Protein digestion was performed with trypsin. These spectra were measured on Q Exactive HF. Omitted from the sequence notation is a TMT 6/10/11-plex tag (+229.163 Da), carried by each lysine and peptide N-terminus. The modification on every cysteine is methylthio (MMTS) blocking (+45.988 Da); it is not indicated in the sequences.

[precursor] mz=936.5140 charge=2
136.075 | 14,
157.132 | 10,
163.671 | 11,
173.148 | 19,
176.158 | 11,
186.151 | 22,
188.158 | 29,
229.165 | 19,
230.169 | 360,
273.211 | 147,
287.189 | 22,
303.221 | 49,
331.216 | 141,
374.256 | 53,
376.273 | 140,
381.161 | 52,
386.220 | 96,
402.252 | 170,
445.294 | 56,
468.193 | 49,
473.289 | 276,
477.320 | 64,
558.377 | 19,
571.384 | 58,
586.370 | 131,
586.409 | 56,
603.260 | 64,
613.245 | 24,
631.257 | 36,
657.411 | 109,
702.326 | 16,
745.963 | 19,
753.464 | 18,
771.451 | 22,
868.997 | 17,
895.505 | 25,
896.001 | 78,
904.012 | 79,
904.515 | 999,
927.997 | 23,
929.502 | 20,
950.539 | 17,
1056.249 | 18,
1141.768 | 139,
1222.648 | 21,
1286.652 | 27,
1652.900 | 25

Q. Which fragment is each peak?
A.
immonium Y	136.08
intact tag	230.17
a1	303.22
b1	331.22
a2	374.26
y1	376.27
b2	402.25
a3	445.29
b3	473.29
y2	477.32
a4	558.38
b4	586.37
b5	657.41
y4	753.46
b6	771.45
prec-CH4SO++	904.52
prec-NH3++	928.00
y6-CH4SO	950.54
y9-CH4SO	1222.65
y9	1286.65

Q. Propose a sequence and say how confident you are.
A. TAAIANSM[+15.9949]NYLTK (almost certain, 99%)

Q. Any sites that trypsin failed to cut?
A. None.

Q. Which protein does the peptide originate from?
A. UDP-glucose:glycoprotein glucosyltransferase 1 (Uggt1, Q6P5E4, Mus musculus), residues 732 to 744; it is shared, with other genes numbering 2.